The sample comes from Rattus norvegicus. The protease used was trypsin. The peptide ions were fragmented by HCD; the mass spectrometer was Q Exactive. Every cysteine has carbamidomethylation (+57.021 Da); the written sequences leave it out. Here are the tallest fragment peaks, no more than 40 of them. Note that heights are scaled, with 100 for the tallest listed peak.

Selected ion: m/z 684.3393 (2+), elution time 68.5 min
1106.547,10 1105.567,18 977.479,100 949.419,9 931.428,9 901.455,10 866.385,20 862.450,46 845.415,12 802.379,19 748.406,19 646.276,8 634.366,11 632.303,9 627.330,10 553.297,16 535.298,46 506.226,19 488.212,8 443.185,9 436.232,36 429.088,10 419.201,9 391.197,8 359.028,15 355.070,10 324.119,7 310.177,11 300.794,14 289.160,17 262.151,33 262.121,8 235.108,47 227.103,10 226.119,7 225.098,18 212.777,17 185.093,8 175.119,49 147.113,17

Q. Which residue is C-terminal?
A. Arginine, written R.

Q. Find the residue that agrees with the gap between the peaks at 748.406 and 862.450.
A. The match is asparagine (N): gap 114.044, residue mass 114.043.

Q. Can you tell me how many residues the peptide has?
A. It contains 11 residues.

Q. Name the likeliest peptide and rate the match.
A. DFKDNNVVFNR, firm

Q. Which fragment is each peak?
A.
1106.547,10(?) 1105.567,18(y(9)) 977.479,100(y(8)) 949.419,9(?) 931.428,9(?) 901.455,10(?) 866.385,20(?) 862.450,46(y(7)) 845.415,12(y(7)-NH3) 802.379,19(?) 748.406,19(y(6)) 646.276,8(?) 634.366,11(y(5)) 632.303,9(?) 627.330,10(?) 553.297,16(y(9)++) 535.298,46(y(4)) 506.226,19(b(4)) 488.212,8(b(4)-H2O) 443.185,9(int(DNNV)) 436.232,36(y(3)) 429.088,10(?) 419.201,9(y(3)-NH3) 391.197,8(b(3)) 359.028,15(?) 355.070,10(?) 324.119,7(?) 310.177,11(?) 300.794,14(?) 289.160,17(y(2)) 262.151,33(?) 262.121,8(?) 235.108,47(a(2)) 227.103,10(?) 226.119,7(?) 225.098,18(?) 212.777,17(?) 185.093,8(?) 175.119,49(y(1)) 147.113,17(?)

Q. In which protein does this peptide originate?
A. Mitochondrial import inner membrane translocase subunit TIM44 (Timm44, O35094), residues 248 to 258.